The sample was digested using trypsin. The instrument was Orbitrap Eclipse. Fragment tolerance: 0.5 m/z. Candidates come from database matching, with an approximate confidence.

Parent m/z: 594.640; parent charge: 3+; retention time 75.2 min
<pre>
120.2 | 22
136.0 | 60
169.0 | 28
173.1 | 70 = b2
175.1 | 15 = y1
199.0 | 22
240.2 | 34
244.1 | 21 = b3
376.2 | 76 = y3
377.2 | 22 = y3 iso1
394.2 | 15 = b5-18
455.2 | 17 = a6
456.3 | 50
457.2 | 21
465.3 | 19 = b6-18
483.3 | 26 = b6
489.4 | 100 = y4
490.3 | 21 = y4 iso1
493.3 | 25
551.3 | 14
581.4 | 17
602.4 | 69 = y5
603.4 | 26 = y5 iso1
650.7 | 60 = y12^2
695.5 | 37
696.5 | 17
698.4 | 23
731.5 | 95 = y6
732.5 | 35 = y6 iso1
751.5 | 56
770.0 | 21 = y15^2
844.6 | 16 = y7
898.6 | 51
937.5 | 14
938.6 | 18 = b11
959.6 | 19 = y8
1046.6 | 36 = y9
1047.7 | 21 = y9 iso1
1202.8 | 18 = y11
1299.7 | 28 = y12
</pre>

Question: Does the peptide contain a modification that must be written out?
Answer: No modification to report.

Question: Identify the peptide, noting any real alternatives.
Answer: DGAPAAPGVSDIELISNR
Conf.: 99%

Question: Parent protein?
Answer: Nucleosome assembly protein (Nap) protein (TGME49_244110, A0A125YU98), residues 76 to 93.

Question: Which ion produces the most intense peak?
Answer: m/z 489.4 is y4: the last 4 residues (ISNR), charge 1+.